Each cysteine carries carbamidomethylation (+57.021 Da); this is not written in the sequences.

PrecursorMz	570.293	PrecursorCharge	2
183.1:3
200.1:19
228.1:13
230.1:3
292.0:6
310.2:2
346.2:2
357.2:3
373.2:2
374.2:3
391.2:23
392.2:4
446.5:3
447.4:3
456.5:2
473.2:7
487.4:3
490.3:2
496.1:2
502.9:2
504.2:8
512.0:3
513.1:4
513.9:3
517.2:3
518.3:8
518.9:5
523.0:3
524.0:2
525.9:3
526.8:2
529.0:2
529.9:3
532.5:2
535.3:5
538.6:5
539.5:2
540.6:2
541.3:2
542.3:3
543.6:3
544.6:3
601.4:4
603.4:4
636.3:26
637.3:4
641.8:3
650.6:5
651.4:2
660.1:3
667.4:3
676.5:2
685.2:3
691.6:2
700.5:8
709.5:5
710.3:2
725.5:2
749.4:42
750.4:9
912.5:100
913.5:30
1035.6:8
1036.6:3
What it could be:
  NLYLYYYK - 0.99
Elemental formula: C58H78N10O14
Matched intensity: 65%
Bonds covered: 5 of 7
Taxon: Mesomycoplasma hyopneumoniae
Neutral mass: 1138.571 Da
Stretches of unproven order: N1-L2, Y7-K8
Peaks accounted for:
183.1:3 (unassigned)
200.1:19 (a2)
228.1:13 (b2)
230.1:3 (unassigned)
292.0:6 (unassigned)
310.2:2 (y2)
346.2:2 (unassigned)
357.2:3 (unassigned)
373.2:2 (b3-H2O)
374.2:3 (b3-NH3)
391.2:23 (b3)
392.2:4 (b3 iso1)
446.5:3 (unassigned)
447.4:3 (unassigned)
456.5:2 (unassigned)
473.2:7 (y3)
487.4:3 (unassigned)
490.3:2 (unassigned)
496.1:2 (unassigned)
502.9:2 (unassigned)
504.2:8 (b4)
512.0:3 (unassigned)
513.1:4 (unassigned)
513.9:3 (unassigned)
517.2:3 (unassigned)
518.3:8 (unassigned)
518.9:5 (unassigned)
523.0:3 (unassigned)
524.0:2 (unassigned)
525.9:3 (unassigned)
526.8:2 (unassigned)
529.0:2 (unassigned)
529.9:3 (unassigned)
532.5:2 (unassigned)
535.3:5 (unassigned)
538.6:5 (unassigned)
539.5:2 (unassigned)
540.6:2 (unassigned)
541.3:2 (unassigned)
542.3:3 (unassigned)
543.6:3 (unassigned)
544.6:3 (unassigned)
601.4:4 (unassigned)
603.4:4 (unassigned)
636.3:26 (y4)
637.3:4 (y4 iso1)
641.8:3 (unassigned)
650.6:5 (unassigned)
651.4:2 (unassigned)
660.1:3 (unassigned)
667.4:3 (b5)
676.5:2 (unassigned)
685.2:3 (unassigned)
691.6:2 (unassigned)
700.5:8 (unassigned)
709.5:5 (unassigned)
710.3:2 (unassigned)
725.5:2 (unassigned)
749.4:42 (y5)
750.4:9 (y5 iso1)
912.5:100 (y6)
913.5:30 (y6 iso1)
1035.6:8 (unassigned)
1036.6:3 (unassigned)

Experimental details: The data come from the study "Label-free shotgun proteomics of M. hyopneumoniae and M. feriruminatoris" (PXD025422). The study covers Mesomycoplasma hyopneumoniae 232 and Mycoplasma feriruminatoris. Recorded for this sample: strain: 232; material: cells; medium: Hayflick medium without glucose with 0.5% sodium pyruvate; time: 48 h growth. Digestion protease: trypsin. Precursors were fragmented using CID; instrument: LTQ Orbitrap Velos. Fragments were measured at unit resolution, so match them within 0.5 m/z.